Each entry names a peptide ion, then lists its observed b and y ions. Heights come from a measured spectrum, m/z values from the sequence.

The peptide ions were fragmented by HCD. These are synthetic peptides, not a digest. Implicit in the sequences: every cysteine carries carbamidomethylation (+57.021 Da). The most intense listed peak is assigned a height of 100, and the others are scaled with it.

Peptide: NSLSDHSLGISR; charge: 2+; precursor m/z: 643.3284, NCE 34
(175.1190 | 100.0) y1
(632.3726 | 27.6) y6
(971.4905 | 26.9) y9
(769.4315 | 25.4) y7
(884.4584 | 20.7) y8
(202.0822 | 18.9) b2
(545.3406 | 16.8) y5
(1084.5746 | 16.4) y10
(432.2565 | 10.6) y4
(486.2489 | 10.5) y9^2+
(542.7909 | 10.4) y10^2+
(385.2194 | 9.6) y7^2+
(315.1663 | 8.7) b3
(262.1510 | 8.0) y2

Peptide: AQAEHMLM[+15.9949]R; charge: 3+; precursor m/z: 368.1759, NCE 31
(352.1725 | 100.0) y5^2+
(452.2124 | 73.8) y7^2+
(175.1190 | 59.9) y1
(566.2789 | 45.5) y4
(200.1030 | 41.6) b2
(435.2384 | 33.3) y3
(703.3378 | 16.8) y5
(322.1544 | 16.5) y2
(516.2417 | 12.7) y8^2+
(416.6938 | 12.2) y6^2+
(832.3804 | 3.8) y6
(537.2416 | 3.4) b5
(400.1827 | 3.1) b4
(271.1401 | 1.8) b3
(283.6431 | 1.0) y4^2+

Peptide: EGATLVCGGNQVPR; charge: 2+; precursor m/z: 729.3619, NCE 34
(175.1190 | 100.0) y1
(272.1717 | 78.1) y2
(258.1085 | 13.4) b3
(359.1561 | 8.7) b4
(571.3086 | 8.3) b6
(472.2402 | 6.8) b5
(187.0713 | 6.4) b2

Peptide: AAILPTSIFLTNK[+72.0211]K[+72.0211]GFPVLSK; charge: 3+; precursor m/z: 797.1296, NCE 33
(256.1656 | 100.0) b3
(543.3501 | 82.1) y5
(747.4399 | 69.6) y7
(347.2289 | 40.8) y3
(947.5560 | 35.9) y8
(234.1448 | 34.4) y2
(1362.7627 | 21.5) y11
(147.1128 | 14.2) y1
(1147.6721 | 13.8) y9
(1261.7151 | 13.6) y10
(143.0815 | 13.4) b2
(369.2496 | 13.1) b4
(690.4185 | 12.3) y6
(1475.8468 | 9.8) y12
(1622.9152 | 8.8) y13
(914.5346 | 7.5) b9
(574.3397 | 5.9) y9^2+
(1442.8253 | 4.5) b13
(767.4662 | 4.1) b8
(654.3821 | 3.8) b7
(474.2816 | 3.2) y8^2+
(446.2973 | 2.9) y4
(466.3024 | 1.9) b5
(738.4271 | 1.8) y12^2+
(972.5457 | 1.7) b17^2+
(850.4851 | 1.6) b15^2+